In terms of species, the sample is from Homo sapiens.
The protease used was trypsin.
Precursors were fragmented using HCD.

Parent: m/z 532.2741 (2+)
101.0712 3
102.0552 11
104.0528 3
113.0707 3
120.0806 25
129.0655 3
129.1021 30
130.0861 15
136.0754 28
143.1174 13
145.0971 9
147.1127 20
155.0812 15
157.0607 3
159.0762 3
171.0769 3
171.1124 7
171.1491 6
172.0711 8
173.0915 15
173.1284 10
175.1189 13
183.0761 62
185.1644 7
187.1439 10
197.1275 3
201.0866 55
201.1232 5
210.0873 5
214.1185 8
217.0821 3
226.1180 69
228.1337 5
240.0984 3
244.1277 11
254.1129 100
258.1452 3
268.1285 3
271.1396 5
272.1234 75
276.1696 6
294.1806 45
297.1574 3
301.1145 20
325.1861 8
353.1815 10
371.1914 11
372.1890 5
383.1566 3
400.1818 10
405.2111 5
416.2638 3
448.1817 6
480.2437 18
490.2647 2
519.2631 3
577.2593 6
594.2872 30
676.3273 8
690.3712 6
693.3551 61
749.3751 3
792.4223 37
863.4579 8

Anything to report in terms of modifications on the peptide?
Yes. Present: acetylation on the N-terminus.

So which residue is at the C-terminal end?
Lysine [K].

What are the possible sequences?
#1 [Acetyl]-GTAVVNGEFK (firm, 99%)

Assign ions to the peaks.
- 102.0552: Imm-E
- 120.0806: Imm-F
- 129.1021: y(1)-H2O
- 130.0861: y(1)-NH3
- 143.1174: internal AV-CO
- 147.1127: y(1)
- 171.1124: internal AV
- 172.0711: internal NG
- 173.0915: a(2)
- 183.0761: b(2)-H2O
- 201.0866: b(2)
- 214.1185: internal VN
- 244.1277: a(3)
- 254.1129: b(3)-H2O
- 271.1396: internal VNG
- 272.1234: b(3)
- 276.1696: y(2)-H2O
- 294.1806: y(2)
- 301.1145: internal NGE
- 353.1815: b(4)-H2O
- 371.1914: b(4)
- 400.1818: internal VNGE
- 405.2111: y(3)-H2O
- 448.1817: internal NGEF
- 480.2437: y(4)
- 577.2593: y(5)-NH3
- 594.2872: y(5)
- 676.3273: y(6)-NH3
- 693.3551: y(6)
- 792.4223: y(7)
- 863.4579: y(8)